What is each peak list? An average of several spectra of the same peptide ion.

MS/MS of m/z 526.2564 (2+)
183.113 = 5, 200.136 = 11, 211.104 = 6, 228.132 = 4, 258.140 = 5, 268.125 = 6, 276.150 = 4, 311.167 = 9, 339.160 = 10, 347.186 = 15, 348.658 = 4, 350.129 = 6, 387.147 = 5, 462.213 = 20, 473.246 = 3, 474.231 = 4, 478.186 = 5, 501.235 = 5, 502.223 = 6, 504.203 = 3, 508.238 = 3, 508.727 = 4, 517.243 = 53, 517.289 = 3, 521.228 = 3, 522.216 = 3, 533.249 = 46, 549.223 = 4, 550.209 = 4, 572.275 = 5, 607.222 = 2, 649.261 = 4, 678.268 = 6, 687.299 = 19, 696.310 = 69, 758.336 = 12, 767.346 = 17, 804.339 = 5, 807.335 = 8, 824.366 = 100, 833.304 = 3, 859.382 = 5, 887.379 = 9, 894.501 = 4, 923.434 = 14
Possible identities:
  QVGAYADAEK, very strong
PTMs: none | Chemical formula: C45H70N12O17 | Order taken from the database: E9-K10
Labelled peaks: a2 200.136; b2-NH3 211.104; b2 228.132; y2-H2O 258.140; b3-NH3 268.125; y2 276.150; b4-NH3 339.160; y3 347.186; y6^2 348.658; int(YAD) 350.129; int(ADAE) 387.147; y4 462.213; b5-H2O 501.235; b5-NH3 502.223; prec-H2O^2 517.243; y5 533.249; b6-H2O 572.275; b7-H2O 687.299; y6 696.310; b8-H2O 758.336; y7 767.346; y8-NH3 807.335; y8 824.366; b9-H2O 887.379; y9 923.434

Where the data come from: The sample was sourced from Zea mays. Peptide fragmentation: CID.